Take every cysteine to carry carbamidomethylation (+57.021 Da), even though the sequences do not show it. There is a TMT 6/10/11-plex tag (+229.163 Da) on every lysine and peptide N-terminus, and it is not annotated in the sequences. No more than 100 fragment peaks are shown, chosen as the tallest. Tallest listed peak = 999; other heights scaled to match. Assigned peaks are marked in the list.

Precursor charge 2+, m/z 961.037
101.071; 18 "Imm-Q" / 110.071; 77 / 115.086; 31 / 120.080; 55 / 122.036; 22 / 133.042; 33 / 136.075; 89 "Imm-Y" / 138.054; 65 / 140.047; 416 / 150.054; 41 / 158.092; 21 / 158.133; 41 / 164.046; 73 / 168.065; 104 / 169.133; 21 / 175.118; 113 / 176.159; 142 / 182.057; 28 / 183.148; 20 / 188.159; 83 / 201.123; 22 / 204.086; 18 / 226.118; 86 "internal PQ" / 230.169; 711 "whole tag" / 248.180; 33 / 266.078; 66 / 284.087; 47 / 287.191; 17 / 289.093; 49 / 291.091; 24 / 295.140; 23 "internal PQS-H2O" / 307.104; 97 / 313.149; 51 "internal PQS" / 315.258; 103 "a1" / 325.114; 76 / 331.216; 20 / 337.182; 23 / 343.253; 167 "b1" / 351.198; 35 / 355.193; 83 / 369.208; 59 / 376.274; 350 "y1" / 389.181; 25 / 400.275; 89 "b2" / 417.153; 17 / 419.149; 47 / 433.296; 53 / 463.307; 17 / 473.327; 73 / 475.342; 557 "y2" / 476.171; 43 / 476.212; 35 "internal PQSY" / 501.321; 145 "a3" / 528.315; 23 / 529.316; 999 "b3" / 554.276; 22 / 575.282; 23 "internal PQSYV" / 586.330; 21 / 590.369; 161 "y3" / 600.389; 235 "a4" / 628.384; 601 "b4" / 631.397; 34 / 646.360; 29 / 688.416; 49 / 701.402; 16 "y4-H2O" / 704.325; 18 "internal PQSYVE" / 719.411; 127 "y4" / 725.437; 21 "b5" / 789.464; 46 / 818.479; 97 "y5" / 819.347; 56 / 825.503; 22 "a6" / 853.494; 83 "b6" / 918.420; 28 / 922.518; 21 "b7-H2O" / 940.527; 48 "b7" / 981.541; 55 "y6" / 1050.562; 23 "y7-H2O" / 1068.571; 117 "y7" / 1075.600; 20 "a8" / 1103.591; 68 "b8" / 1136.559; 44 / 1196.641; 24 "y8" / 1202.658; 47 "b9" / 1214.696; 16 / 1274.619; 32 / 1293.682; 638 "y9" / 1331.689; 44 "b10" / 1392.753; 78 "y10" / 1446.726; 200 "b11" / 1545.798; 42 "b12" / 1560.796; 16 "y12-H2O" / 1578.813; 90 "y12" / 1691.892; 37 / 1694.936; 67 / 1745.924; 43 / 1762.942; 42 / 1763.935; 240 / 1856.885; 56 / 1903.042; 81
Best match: LGEVPQSYVEDVK, 99%
PTMs: only the fixed ones | Formula: C81[13C]8H143N17[15N]2O27 | Calculated monoisotopic mass: 1920.0610 Da | Backbone bonds with an ion: 12 of 12 | Protein's organism: Nematostella vectensis | Residues the ladder does not order: none

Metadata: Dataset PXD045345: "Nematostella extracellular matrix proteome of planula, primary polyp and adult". The sample was sourced from Nematostella vectensis. Conditions of this sample: material: decellularized mesoglea (extracellular matrix). Protease: trypsin. Acquisition instrument: Q Exactive.